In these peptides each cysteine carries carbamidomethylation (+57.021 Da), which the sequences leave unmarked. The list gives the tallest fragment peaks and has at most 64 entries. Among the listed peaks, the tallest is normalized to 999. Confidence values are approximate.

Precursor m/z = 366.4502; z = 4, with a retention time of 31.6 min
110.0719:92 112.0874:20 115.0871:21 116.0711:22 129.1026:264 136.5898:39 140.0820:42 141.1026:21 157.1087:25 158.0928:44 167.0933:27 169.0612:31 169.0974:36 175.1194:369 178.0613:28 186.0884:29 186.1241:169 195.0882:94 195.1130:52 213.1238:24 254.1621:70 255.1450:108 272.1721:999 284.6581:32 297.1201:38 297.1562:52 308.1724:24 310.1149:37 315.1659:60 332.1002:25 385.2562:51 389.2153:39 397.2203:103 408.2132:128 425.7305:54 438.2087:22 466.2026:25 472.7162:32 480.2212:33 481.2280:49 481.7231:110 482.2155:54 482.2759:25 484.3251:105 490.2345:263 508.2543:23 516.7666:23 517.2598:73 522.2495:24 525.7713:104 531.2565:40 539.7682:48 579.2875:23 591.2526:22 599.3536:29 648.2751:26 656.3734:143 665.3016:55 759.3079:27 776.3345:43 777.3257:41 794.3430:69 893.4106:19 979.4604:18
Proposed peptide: GKEGQLGHGDVLPR
Match confidence: 0.99
Modifications: none
Monoisotopic mass: 1461.7688 Da
Precursor mass error: +2.0 ppm
Explained intensity: 69%
Backbone bonds with an ion: 11 of 13
From protein: Alsin (ALS2, Q96Q42)
Order not shown by the fragments: G1-K2, G4-Q5
Explained peaks: y2 272.1721; y1 175.1194; b10++ 490.2345; b2 186.1241; y6 656.3734; b10-NH3++ 481.7231; y2-NH3 255.1450; y4 484.3251; y7++ 397.2203; int GH 195.0882; imm. H 110.0719; y2-H2O 254.1621; b3 315.1659; y8++ 425.7305; b3-H2O 297.1562; y3 385.2562; b10-H2O++ 481.2280; b11++ 539.7682; y1-NH3 158.0928; b11-NH3++ 531.2565; y2++ 136.5898; int HGD 310.1149; b2-NH3 169.0974; int GQ 186.0884; y5 599.3536; int GH-CO 167.0933; y1-H2O 157.1087; y9++ 482.2759; int LGH 308.1724; imm. R-NH3 112.0874; b10 979.4604

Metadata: Material from Homo sapiens was analysed. Digest: trypsin. Peptide fragmentation: HCD.